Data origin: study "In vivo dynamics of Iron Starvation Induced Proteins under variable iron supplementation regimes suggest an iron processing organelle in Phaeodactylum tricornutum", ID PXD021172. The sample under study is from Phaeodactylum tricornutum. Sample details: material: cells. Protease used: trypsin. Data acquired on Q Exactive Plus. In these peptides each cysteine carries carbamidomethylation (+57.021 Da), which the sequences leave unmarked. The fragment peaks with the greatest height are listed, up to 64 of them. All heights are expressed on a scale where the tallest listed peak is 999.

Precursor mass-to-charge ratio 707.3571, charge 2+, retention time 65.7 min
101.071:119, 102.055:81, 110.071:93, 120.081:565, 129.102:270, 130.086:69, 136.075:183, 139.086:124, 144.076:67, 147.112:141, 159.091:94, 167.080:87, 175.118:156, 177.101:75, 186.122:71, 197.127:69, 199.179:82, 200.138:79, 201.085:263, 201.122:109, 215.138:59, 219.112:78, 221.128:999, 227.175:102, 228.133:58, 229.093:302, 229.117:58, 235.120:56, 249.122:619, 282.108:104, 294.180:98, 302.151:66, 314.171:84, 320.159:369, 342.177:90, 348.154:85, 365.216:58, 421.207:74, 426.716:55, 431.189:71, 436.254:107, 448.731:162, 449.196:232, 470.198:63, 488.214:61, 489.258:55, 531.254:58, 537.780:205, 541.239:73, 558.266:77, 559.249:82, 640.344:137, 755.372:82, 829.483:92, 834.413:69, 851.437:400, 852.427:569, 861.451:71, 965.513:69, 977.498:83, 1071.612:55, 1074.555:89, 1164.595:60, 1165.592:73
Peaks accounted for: 102.055: E immonium | 120.081: F immonium | 129.102: y1-H2O | 130.086: y1-NH3 | 147.112: y1 | 201.085: internal AE | 219.112: internal FA | 221.128: a2 | 249.122: b2 | 294.180: y2 | 302.151: b3-H2O | 314.171: internal AEI | 320.159: b3 | 348.154: internal FAE | 365.216: y3 | 421.207: a4 | 426.716: y8++ | 431.189: b4-H2O | 436.254: y4 | 449.196: b4 | 488.214: internal PN(deam)GFA | 559.249: internal PN(deam)GFAA | 640.344: y6 | 755.372: y7 | 852.427: y8 | 965.513: y9 | 1165.592: y11
Putative IDs:
1. TFAEIPN(deam)GFAAFK (very strong)
PTMs: deamidation on N7 | Monoisotopic mass: 1412.6976 Da | Precursor mass error: +1.4 ppm | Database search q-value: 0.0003 | Precursor neutral mass: 1412.700 Da